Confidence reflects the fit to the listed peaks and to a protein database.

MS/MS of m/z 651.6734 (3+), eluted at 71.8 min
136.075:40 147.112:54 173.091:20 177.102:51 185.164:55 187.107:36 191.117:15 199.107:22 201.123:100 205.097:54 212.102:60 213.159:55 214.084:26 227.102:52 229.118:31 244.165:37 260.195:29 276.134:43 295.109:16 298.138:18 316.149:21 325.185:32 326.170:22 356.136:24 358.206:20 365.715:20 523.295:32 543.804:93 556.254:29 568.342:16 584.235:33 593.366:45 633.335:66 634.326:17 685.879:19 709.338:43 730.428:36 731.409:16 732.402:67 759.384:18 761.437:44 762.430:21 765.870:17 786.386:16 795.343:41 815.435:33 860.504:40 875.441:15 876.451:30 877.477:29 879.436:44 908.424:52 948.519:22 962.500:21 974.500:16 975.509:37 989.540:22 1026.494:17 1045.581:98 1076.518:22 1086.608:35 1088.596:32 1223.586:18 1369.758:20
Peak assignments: 147.112 (y1), 260.195 (y2), 593.366 (y5), 730.428 (y6), 365.715 (y6 2+), 877.477 (y7), 948.519 (y8), 1045.581 (y9), 523.295 (y9 2+), 1369.758 (y12), 229.118 (b2), 316.149 (b3), 795.343 (b7), 908.424 (b8), 1076.518 (b10), 1223.586 (b11), 709.338 (b13 2+), 765.870 (b14 2+), 298.138 (b3-H2O), 201.123 (a2), 325.185 (int(PNI)), 356.136 (int(SMH)), 136.075 (immonium Y)
Leading candidate: DLSMHPNIPAFHGIYLK
Confidence: 99%
Alternative assignments: n/a
PTMs: none
Formula: C91H137N23O23S
Explained intensity: 38%
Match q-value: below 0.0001
Neutral mass: 1951.998 Da
Likely interfering peptide: GFAFM[+15.9949]VFQNPK, charge 2, m/z 651.32; its peaks: 205.097 (b2), 244.165 (y2), 276.134 (b3), 358.206 (y3), 633.335 (y5), 732.402 (y6), 879.436 (y7)

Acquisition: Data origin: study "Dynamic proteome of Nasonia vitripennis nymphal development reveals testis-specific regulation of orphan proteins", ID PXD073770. Source species: Nasonia vitripennis. The sample was digested using trypsin. Source instrument: Q Exactive HF.